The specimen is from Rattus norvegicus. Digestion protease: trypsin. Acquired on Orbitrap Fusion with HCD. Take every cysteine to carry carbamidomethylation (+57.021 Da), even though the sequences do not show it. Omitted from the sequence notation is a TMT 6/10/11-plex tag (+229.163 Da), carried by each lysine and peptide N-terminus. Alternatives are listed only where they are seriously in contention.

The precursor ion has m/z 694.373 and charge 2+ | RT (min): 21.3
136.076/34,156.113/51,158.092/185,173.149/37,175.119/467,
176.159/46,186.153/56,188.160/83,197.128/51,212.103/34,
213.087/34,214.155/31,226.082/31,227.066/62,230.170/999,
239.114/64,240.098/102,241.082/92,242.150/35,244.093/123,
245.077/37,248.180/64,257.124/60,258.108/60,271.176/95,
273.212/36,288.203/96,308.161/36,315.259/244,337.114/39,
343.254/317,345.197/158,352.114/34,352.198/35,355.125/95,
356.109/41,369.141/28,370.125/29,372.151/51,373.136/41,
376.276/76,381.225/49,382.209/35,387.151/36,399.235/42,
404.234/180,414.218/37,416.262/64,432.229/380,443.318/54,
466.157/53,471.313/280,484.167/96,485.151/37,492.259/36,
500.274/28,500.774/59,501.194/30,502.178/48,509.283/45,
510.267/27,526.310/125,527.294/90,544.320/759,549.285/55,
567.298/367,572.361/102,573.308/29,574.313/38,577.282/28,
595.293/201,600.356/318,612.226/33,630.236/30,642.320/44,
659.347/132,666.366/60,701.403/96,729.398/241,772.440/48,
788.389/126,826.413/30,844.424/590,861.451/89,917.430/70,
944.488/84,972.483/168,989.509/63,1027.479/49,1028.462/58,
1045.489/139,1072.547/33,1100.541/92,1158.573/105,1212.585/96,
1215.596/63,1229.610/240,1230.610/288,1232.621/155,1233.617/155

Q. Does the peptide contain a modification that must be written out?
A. No, none.

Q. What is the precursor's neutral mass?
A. Neutral mass = 2 × (m/z − 1.00728) = 1386.731 Da.

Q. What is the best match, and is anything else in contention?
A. LQEEDQQLR - 99%

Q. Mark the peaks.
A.
- y1-NH3, 158.092
- y1, 175.119
- int(QL-CO), 214.155
- int(ED-H2O), 227.066
- whole tag, 230.170
- int(QE-H2O), 240.098
- int(QL), 242.150
- int(DQ), 244.093
- int(ED), 245.077
- int(QQ), 257.124
- int(QE), 258.108
- y2-NH3, 271.176
- y2, 288.203
- a1, 315.259
- b1, 343.254
- int(EDQ-H2O), 355.125
- int(QEE-H2O), 369.141
- int(DQQ), 372.151
- int(EDQ), 373.136
- int(QEE), 387.151
- y3-NH3, 399.235
- y3, 416.262
- a2, 443.318
- b2, 471.313
- int(EDQQ), 501.194
- int(QEED), 502.178
- y4-H2O, 526.310
- y4-NH3, 527.294
- y4, 544.320
- a3, 572.361
- b3, 600.356
- y5-NH3, 642.320
- y5, 659.347
- a4, 701.403
- b4, 729.398
- y6, 788.389
- b5-H2O, 826.413
- b5, 844.424
- y7, 917.430
- a6, 944.488
- b6, 972.483
- y8-H2O, 1027.479
- y8-NH3, 1028.462
- y8, 1045.489
- a7, 1072.547
- b7, 1100.541

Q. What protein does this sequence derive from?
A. Growth factor receptor-bound protein 10 (Grb10, P0CE43), residues 69 to 77.

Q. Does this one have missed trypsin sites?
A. No missed cleavages.

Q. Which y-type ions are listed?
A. y1, y2, y3, y4, y5, y6, y7 and y8.